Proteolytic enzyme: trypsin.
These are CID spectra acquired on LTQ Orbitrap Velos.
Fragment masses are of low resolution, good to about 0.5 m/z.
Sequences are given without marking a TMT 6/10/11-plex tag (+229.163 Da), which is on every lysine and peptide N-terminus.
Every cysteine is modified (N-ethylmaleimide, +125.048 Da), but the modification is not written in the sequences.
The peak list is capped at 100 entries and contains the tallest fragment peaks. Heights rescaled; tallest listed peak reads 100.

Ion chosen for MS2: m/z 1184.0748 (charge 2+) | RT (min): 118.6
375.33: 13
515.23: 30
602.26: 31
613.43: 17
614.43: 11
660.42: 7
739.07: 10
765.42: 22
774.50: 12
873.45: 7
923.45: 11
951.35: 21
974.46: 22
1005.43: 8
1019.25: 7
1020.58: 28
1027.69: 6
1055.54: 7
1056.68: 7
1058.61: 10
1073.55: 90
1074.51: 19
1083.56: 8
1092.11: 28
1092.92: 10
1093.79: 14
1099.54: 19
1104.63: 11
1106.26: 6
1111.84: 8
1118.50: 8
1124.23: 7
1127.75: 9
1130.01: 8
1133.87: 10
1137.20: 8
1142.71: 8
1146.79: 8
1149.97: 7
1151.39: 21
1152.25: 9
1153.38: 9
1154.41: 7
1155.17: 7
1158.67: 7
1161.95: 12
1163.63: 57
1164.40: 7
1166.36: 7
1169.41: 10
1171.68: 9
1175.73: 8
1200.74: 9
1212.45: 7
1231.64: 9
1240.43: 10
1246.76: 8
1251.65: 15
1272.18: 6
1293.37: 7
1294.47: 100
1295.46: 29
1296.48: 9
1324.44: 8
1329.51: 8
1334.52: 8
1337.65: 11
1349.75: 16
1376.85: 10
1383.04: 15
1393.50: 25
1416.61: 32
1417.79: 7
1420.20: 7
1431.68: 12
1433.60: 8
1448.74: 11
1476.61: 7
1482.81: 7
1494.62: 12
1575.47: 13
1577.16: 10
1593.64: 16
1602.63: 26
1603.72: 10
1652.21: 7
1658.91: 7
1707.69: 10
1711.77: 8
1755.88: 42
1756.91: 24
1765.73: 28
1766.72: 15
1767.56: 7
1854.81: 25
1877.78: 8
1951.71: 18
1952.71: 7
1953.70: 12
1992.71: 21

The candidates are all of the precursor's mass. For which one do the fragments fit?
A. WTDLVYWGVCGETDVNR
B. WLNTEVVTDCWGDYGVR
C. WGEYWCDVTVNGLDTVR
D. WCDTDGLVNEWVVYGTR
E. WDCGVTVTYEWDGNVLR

The answer is C.

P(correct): 0.99
Annotation:
| m/z | ion |
|---|---|
| 660.42 | y_6 |
| 873.45 | y_8 |
| 974.46 | y_9 |
| 1073.55 | y_10 |
| 1416.61 | y_12 |
| 1602.63 | y_13 |
| 1765.73 | y_14 |
| 1951.71 | y_16 |
| 602.26 | b_3 |
| 765.42 | b_4 |
| 951.35 | b_5 |
| 1294.47 | b_7 |
| 1393.50 | b_8 |
| 1494.62 | b_9 |
| 1593.64 | b_10 |
| 1707.69 | b_11 |
| 1992.71 | b_14 |
| 1055.54 | y_10-H2O |
| 1476.61 | b_9-H2O |
| 923.45 | a_5 |
| 1151.39 | a_6 |
| 1074.51 | y_10 13C |
| 1295.46 | b_7 13C |
| 1417.79 | y_12 13C |
| 1603.72 | y_13 13C |
| 1766.72 | y_14 13C |
| 1952.71 | y_16 13C |